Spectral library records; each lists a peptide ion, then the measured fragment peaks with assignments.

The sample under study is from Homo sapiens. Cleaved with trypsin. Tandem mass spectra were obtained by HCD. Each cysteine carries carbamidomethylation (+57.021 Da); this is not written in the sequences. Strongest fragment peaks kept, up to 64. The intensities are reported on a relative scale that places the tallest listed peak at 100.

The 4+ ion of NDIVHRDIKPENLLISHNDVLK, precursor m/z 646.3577
MZ = 129.102, y = 100, id = y1-H2O
MZ = 110.071, y = 100, id = immonium H
MZ = 185.165, y = 95
MZ = 244.165, y = 83
MZ = 1078.558, y = 76
MZ = 213.159, y = 75
MZ = 812.418, y = 70, id = y7
MZ = 767.378, y = 69
MZ = 147.113, y = 61, id = y1
MZ = 215.139, y = 58
MZ = 120.081, y = 50
MZ = 925.510, y = 49, id = y8
MZ = 979.489, y = 47
MZ = 742.052, y = 47, id = b19³⁺
MZ = 640.652, y = 46
MZ = 772.914, y = 44, id = b13²⁺
MZ = 790.386, y = 43
MZ = 804.116, y = 41
MZ = 746.412, y = 40, id = y13²⁺
MZ = 130.086, y = 37, id = y1-NH3
MZ = 846.929, y = 37
MZ = 173.128, y = 36
MZ = 850.416, y = 36, id = b7
MZ = 230.077, y = 35, id = b2
MZ = 640.333, y = 34
MZ = 733.848, y = 33
MZ = 733.344, y = 32
MZ = 716.384, y = 32
MZ = 829.454, y = 31, id = b14²⁺
MZ = 1055.551, y = 30
MZ = 201.123, y = 29
MZ = 776.396, y = 28
MZ = 789.887, y = 27
MZ = 343.160, y = 25, id = b3
MZ = 864.463, y = 24
MZ = 136.075, y = 23
MZ = 226.155, y = 23
MZ = 846.426, y = 22
MZ = 793.886, y = 20
MZ = 285.165, y = 20
MZ = 229.154, y = 19
MZ = 717.396, y = 19
MZ = 653.332, y = 18
MZ = 775.890, y = 18
MZ = 963.495, y = 18, id = b8
MZ = 588.335, y = 18, id = y5
MZ = 978.488, y = 18
MZ = 506.277, y = 17
MZ = 1077.561, y = 17
MZ = 692.362, y = 17
MZ = 566.302, y = 16
MZ = 1038.581, y = 16, id = y9
MZ = 406.713, y = 16, id = y7²⁺
MZ = 202.083, y = 16, id = a2
MZ = 725.407, y = 16
MZ = 642.096, y = 16, id = prec-NH3⁴⁺
MZ = 143.118, y = 15
MZ = 764.406, y = 15, id = b13-NH3²⁺
MZ = 546.299, y = 15, id = b9²⁺
MZ = 769.372, y = 15
MZ = 639.992, y = 15
MZ = 527.353, y = 14
MZ = 825.935, y = 14
MZ = 102.055, y = 14, id = immonium E
Confidence in the match: 99%

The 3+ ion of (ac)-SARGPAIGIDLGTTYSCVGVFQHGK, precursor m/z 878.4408
MZ = 980.513, y = 100, id = b10
MZ = 772.408, y = 74, id = y7
MZ = 695.382, y = 68, id = b7
MZ = 1118.538, y = 55, id = y10
MZ = 752.403, y = 43, id = b8
MZ = 136.075, y = 40, id = immonium Y
MZ = 616.319, y = 40, id = y5
MZ = 341.192, y = 37, id = y3
MZ = 865.486, y = 36, id = b9
MZ = 582.298, y = 33, id = b6
MZ = 1281.603, y = 32, id = y11
MZ = 286.139, y = 28, id = internal GID
MZ = 1150.620, y = 28, id = b12
MZ = 667.856, y = 28, id = b14-H2O²⁺
MZ = 1093.597, y = 27, id = b11
MZ = 1031.506, y = 27, id = y9
MZ = 871.476, y = 26, id = y8
MZ = 658.850, y = 22
MZ = 204.134, y = 20, id = y2
MZ = 1382.651, y = 17, id = y12
MZ = 1251.667, y = 14, id = b13
MZ = 872.469, y = 14
MZ = 1334.704, y = 13, id = b14-H2O
MZ = 1352.716, y = 13, id = b14
MZ = 1540.718, y = 13, id = y14
MZ = 469.250, y = 13, id = y4
MZ = 575.814, y = 12, id = b12²⁺
MZ = 185.092, y = 11
MZ = 229.118, y = 11, id = internal ID
MZ = 872.769, y = 11, id = prec-NH3³⁺
MZ = 433.247, y = 11, id = b9²⁺
MZ = 715.387, y = 10, id = y6
MZ = 399.223, y = 10, id = internal IGID
MZ = 452.221, y = 10, id = y4-NH3
MZ = 490.760, y = 10, id = b10²⁺
MZ = 559.773, y = 10, id = y10²⁺
MZ = 547.303, y = 9, id = b11²⁺
MZ = 171.112, y = 9, id = internal IG
MZ = 357.187, y = 9, id = b3
MZ = 837.491, y = 9, id = a9
MZ = 110.071, y = 8, id = immonium H
MZ = 376.706, y = 8, id = b8²⁺
MZ = 237.123, y = 7
MZ = 667.389, y = 7, id = a7
MZ = 1233.656, y = 7, id = b13-H2O
MZ = 641.304, y = 7, id = y11²⁺
MZ = 749.388, y = 7, id = b15-H2O²⁺
MZ = 1483.695, y = 6, id = y13
MZ = 242.113, y = 6
MZ = 866.761, y = 6
MZ = 224.102, y = 6
MZ = 129.102, y = 6, id = y1-H2O
MZ = 143.118, y = 6, id = internal IG-CO
MZ = 133.043, y = 6, id = immonium C(cam)
MZ = 742.359, y = 6, id = y13²⁺
MZ = 108.947, y = 6
MZ = 201.123, y = 6, id = internal ID-CO
MZ = 248.069, y = 6, id = internal SC
MZ = 653.859, y = 6
MZ = 451.240, y = 6, id = y4-H2O
MZ = 691.828, y = 5, id = y12²⁺
MZ = 516.256, y = 5, id = y9²⁺
MZ = 855.455, y = 5
MZ = 1515.780, y = 5, id = b15
Confidence in the match: 99%

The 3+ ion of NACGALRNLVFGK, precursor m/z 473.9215
MZ = 204.134, y = 100, id = y2
MZ = 537.824, y = 97, id = y10²⁺
MZ = 158.092, y = 96, id = a2
MZ = 658.350, y = 94
MZ = 351.202, y = 92, id = y3
MZ = 129.102, y = 88, id = y1-H2O
MZ = 617.840, y = 80, id = y11²⁺
MZ = 120.081, y = 74, id = immonium F
MZ = 141.102, y = 66
MZ = 147.113, y = 63, id = y1
MZ = 646.377, y = 55
MZ = 130.086, y = 41, id = y1-NH3
MZ = 300.170, y = 39
MZ = 884.475, y = 38
MZ = 141.066, y = 38
MZ = 272.175, y = 37
MZ = 186.087, y = 34, id = b2
MZ = 133.043, y = 34, id = immonium C(cam)
MZ = 230.113, y = 31
MZ = 833.459, y = 31
MZ = 420.208, y = 31
MZ = 653.357, y = 30, id = y12²⁺
MZ = 533.293, y = 26
MZ = 110.071, y = 24
MZ = 186.123, y = 24, id = y2-H2O
MZ = 113.071, y = 21
MZ = 724.445, y = 20
MZ = 965.497, y = 20
MZ = 717.454, y = 19
MZ = 832.455, y = 19
MZ = 450.272, y = 19, id = y4
MZ = 856.475, y = 18
MZ = 1031.548, y = 18
MZ = 612.845, y = 17
MZ = 187.087, y = 16
MZ = 199.180, y = 16
MZ = 379.210, y = 16
MZ = 439.235, y = 16
MZ = 871.513, y = 15
MZ = 785.408, y = 15
MZ = 319.159, y = 15
MZ = 159.092, y = 14
MZ = 169.061, y = 14, id = b2-NH3
MZ = 609.329, y = 14, id = y11-NH3²⁺
MZ = 689.452, y = 14
MZ = 675.370, y = 14
MZ = 716.448, y = 13
MZ = 456.275, y = 12
MZ = 278.153, y = 12
MZ = 631.852, y = 12
MZ = 955.512, y = 12
MZ = 393.208, y = 11
MZ = 462.572, y = 11
MZ = 721.435, y = 11
MZ = 229.118, y = 11
MZ = 564.826, y = 11
MZ = 1112.564, y = 10
MZ = 1003.552, y = 10
MZ = 1084.609, y = 10
MZ = 312.063, y = 9
MZ = 452.224, y = 9
MZ = 231.123, y = 9
MZ = 201.123, y = 9
MZ = 1088.552, y = 8
Confidence in the match: 99%